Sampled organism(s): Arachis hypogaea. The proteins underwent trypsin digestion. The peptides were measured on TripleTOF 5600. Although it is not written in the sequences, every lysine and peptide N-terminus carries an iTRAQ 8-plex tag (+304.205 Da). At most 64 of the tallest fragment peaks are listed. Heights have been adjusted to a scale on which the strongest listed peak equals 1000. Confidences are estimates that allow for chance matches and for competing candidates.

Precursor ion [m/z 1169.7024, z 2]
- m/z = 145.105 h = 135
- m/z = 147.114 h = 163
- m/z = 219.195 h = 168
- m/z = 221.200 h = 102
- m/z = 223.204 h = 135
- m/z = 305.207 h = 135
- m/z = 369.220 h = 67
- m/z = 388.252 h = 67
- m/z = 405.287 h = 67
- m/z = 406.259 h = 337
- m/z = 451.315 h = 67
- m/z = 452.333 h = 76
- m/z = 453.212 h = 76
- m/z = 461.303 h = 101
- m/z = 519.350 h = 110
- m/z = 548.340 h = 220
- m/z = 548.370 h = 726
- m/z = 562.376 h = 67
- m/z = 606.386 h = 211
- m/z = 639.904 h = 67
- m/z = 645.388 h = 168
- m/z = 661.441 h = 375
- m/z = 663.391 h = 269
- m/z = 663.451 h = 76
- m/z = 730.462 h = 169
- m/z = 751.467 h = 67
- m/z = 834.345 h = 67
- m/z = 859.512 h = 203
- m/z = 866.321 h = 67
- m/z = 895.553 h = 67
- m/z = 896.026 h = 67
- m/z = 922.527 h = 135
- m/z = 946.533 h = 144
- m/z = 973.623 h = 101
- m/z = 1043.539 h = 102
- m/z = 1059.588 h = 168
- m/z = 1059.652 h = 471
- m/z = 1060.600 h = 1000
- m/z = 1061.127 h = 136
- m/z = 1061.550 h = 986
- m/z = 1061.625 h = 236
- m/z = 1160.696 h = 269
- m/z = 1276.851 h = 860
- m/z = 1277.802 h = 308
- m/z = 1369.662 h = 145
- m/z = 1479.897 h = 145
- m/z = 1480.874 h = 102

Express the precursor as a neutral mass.
The m/z less the proton mass (1.00728), all multiplied by 2, is 2337.390 Da.

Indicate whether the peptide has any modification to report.
No modifications to list.

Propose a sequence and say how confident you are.
TISGPVSDPSKLPK
Match probability: 98%

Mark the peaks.
451.315: y(1); 548.370: y(2); 1479.897: y(8); 406.259: b(1); 519.350: b(2); 606.386: b(3); 663.391: b(4); 859.512: b(6); 946.533: b(7); 896.026: b(12)^2+; 645.388: b(4)-18; 1160.696: prec-18^2+

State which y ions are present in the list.
y1, y2 and y8.

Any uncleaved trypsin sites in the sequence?
Count: 1. Location: after K11.